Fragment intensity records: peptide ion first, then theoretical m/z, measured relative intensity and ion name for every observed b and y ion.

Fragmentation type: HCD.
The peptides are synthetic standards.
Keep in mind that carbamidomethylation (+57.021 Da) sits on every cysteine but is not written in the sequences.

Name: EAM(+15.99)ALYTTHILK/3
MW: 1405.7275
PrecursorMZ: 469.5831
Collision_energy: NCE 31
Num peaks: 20
147.113 43 y1
201.087 9 b2
255.674 23 y4 2+
260.197 27 y2
306.197 11 y5 2+
348.122 7 b3
356.721 23 y6 2+
373.281 32 y3
419.159 5 b4
438.253 84 y7 2+
494.795 27 y8 2+
510.340 43 y4
530.313 20 y9 2+
532.244 2 b5
603.831 7 y10 2+
611.388 59 y5
712.435 100 y6
875.499 82 y7
988.583 11 y8
1059.620 5 y9

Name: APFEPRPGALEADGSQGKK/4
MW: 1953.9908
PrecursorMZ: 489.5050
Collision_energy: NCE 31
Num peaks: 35
147.113 22 y1
169.097 31 b2
274.164 5 y5 2+
275.208 4 y2
302.674 41 y6 2+
316.166 7 b3
332.229 18 y3
360.188 16 y7 2+
395.706 21 y8 2+
426.722 14 b8 2+
445.208 12 b4
460.228 3 y9 2+
460.288 15 y4
462.240 10 b9 2+
504.271 50 y15 3+
516.770 6 y10 2+
518.782 19 b10 2+
547.320 17 y5
583.304 46 b11 2+
596.308 35 y17 3+
604.341 53 y6
618.822 9 b12 2+
628.659 36 y18 3+
629.325 18 y13 2+
676.336 10 b13 2+
704.846 4 b14 2+
719.368 47 y7
748.362 4 b15 2+
755.902 100 y15 2+
790.405 35 y8
820.424 13 y16 2+
852.436 6 b8
893.958 14 y17 2+
919.448 12 y9
923.473 4 b9

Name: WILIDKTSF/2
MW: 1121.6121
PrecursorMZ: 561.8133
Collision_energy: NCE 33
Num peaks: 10
166.086 41 y1
253.118 32 y2
300.171 69 b2
413.255 10 b3
482.261 26 y4
597.288 52 y5
641.366 4 b5
710.372 43 y6
823.456 100 y7
936.540 18 y8

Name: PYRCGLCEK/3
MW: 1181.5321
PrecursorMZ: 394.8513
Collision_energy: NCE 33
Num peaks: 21
147.113 38 y1
209.116 2 b3 2+
261.123 4 b2
275.139 6 y4 2+
276.155 13 y2
289.131 2 b4 2+
303.649 5 y5 2+
317.642 7 b5 2+
374.184 6 b6 2+
417.224 5 b3
436.186 24 y3
454.199 4 b7 2+
461.715 17 y7 2+
543.247 100 y8 2+
549.270 5 y4
577.255 1 b4
606.292 10 y5
634.277 14 b5
747.361 15 b6
766.322 9 y6
907.391 1 b7

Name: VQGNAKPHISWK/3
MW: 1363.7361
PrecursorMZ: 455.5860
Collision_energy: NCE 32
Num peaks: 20
147.113 23 y1
228.134 26 b2
333.192 17 y2
335.687 4 y5 2+
348.195 6 b7 2+
384.214 17 y6 2+
399.199 2 b4
420.224 34 y3
448.261 5 y7 2+
483.780 8 y8 2+
533.308 19 y4
540.801 5 y9 2+
569.312 64 y10 2+
633.341 26 y11 2+
670.367 15 y5
767.420 100 y6
895.515 9 y7
966.552 5 y8
1080.595 1 y9
1137.616 2 y10